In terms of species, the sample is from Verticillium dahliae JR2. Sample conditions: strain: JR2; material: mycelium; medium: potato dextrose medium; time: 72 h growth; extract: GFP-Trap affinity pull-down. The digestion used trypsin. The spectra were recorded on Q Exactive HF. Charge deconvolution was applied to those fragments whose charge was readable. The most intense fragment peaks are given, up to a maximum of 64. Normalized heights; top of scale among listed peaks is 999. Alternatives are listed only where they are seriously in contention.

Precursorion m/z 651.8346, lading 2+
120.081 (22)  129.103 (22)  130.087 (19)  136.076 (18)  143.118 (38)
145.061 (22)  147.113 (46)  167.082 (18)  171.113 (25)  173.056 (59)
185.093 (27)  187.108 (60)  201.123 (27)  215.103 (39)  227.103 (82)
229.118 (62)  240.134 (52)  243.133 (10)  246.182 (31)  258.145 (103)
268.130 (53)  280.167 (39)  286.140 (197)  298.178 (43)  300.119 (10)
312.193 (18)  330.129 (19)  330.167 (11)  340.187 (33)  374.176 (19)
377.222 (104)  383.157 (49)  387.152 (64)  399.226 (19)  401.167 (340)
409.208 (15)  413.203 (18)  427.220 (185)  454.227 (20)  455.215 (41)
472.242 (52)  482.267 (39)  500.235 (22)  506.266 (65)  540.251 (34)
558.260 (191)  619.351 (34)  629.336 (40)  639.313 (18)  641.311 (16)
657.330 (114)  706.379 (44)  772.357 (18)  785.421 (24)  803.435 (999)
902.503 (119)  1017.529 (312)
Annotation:
129.103  y1-H2O
130.087  y1-NH3
143.118  int(GI-CO)
145.061  a2
147.113  y1
167.082  int(PS-H2O)
171.113  int(GI)
173.056  b2
185.093  int(PS)
187.108  int(DV-CO)
201.123  int(SL)
215.103  int(DV)
229.118  int(ID)
243.133  int(LE)
246.182  y2
258.145  a3
268.130  b3-H2O
280.167  int(PSL-H2O)
286.140  b3
298.178  int(PSL)
330.167  int(SLE)
374.176  int(LEM)
377.222  y3
383.157  b4-H2O
401.167  b4
427.220  int(PSLE)
472.242  a5
500.235  b5
506.266  y4
558.260  int(PSLEM)
619.351  y5
657.330  int(PSLEMV)
706.379  y6
785.421  y7-H2O
803.435  y7
902.503  y8
1017.529  y9
Best hit: DGIDVPSLEMVK - 0.99
Formula: C56H95N13O20S | Calculated monoisotopic mass: 1301.6537 Da | Protein: 5-methyltetrahydropteroyltriglutamate--homocysteine S-methyltransferase (BJF96_g7492, A0A2J8FR33)